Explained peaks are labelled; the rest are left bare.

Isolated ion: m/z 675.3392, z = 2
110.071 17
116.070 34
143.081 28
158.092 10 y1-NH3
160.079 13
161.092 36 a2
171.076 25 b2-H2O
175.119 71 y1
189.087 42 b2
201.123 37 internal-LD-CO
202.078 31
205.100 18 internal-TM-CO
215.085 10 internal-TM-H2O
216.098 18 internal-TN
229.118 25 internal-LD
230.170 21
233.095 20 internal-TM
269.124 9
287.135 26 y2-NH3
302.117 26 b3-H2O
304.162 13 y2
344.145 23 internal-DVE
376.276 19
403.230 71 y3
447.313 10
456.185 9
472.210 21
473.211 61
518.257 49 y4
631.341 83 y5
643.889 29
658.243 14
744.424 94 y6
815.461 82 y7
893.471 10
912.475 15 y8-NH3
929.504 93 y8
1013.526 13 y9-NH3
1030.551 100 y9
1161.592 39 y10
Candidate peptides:
* STMTNALLDVER	99%
PTMs: none
Calculated monoisotopic mass: 1348.6657 Da
Precursor mass error: -1.3 ppm
Share of listed intensity explained: 76%
Cleavages seen: 10 of 11
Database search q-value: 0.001
Source protein: GTPase Der (der, A0A3G5Z0D3)
Location: 189-200

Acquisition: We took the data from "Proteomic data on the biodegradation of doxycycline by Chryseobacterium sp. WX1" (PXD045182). Species sampled: Chryseobacterium sp. P567. Experimental condition: strain: WX1; material: cells; time: 24 h; medium: doxycycline degradation medium. Enzyme: trypsin. Mass spectrometer: Orbitrap Exploris 480. Fragmentation method: HCD.